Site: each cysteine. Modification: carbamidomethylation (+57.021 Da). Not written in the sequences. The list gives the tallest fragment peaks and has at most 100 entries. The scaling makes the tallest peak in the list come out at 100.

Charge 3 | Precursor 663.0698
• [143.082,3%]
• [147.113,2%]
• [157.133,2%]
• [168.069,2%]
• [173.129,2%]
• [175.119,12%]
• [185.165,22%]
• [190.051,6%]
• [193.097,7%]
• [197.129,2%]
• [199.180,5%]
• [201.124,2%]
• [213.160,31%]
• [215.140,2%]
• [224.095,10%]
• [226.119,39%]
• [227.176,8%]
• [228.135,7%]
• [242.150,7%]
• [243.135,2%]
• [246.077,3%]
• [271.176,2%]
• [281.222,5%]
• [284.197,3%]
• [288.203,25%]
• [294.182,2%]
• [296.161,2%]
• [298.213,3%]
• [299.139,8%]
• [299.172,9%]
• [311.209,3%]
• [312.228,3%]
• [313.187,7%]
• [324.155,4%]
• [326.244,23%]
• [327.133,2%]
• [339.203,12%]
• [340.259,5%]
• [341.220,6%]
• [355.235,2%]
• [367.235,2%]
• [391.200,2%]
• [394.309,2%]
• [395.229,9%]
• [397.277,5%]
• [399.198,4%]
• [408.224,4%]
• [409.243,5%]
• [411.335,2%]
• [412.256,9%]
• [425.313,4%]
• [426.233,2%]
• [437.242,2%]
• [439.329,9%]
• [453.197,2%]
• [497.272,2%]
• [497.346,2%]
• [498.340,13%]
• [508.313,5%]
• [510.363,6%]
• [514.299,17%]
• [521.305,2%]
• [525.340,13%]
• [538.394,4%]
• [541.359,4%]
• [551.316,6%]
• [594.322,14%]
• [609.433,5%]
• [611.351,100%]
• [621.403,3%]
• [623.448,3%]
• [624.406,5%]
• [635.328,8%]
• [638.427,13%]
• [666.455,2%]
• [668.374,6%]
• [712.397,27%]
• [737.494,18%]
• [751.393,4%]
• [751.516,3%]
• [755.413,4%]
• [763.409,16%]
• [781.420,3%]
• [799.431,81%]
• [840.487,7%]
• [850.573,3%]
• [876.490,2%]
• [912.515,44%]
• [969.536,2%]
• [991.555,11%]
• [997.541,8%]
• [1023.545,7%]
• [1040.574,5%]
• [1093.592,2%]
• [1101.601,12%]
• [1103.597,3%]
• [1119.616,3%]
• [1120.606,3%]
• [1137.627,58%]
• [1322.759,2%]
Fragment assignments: y1 at 175.119, y2 at 288.203, y4 at 514.299, y5 at 611.351, y6 at 712.397, y7 at 799.431, y8 at 912.515, y9 at 1040.574, y10 at 1137.627, b2 at 213.160, b3 at 326.244, b4 at 439.329, b5 at 538.394, b6 at 666.455, b7 at 737.494, b8 at 850.573, y2-NH3 at 271.176, y4-NH3 at 497.272, y5-NH3 at 594.322, y7-H2O at 781.420, y9-NH3 at 1023.545, y10-H2O at 1119.616, y10-NH3 at 1120.606, a2 at 185.165, a4 at 411.335, IS-CO internal at 173.129, LL-CO internal at 199.180, IS internal at 201.124, EI-CO internal at 215.140, PQ internal at 226.119, LL internal at 227.176, VQ internal at 228.135, QI internal at 242.150, EI internal at 243.135, TPP internal at 296.161, VQA internal at 299.172, QAL internal at 313.187, PPE internal at 324.155, LPQ internal at 339.203, LLL internal at 340.259, LVQ internal at 341.220, LVQA internal at 412.256, PQIS internal at 426.233, PPEI internal at 437.242
Candidate peptides:
1. VLLLVQALPQISTPPEIR - confident, 99%
PTMs: none
Calculated mass: 1986.1877 Da
Precursor mass error: -0.1 ppm
Matched intensity: 70%
Bond coverage: 15 of 17
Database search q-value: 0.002
Protein: Basement membrane-specific heparan sulfate proteoglycan core protein (Hspg2, Q05793)
Protein positions: 2889-2906
Taxon: Mus musculus
Observed mass: 1986.188 Da
Peptide ends: one end was not made by the enzyme

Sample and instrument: Origin (species): Mus musculus. The sample: strain: C57BL/6; material: knee joint cartilage; health: osteoarthritis (anterior cruciate ligament transection). Enzymatic digestion was performed using trypsin. Run on Q Exactive HF.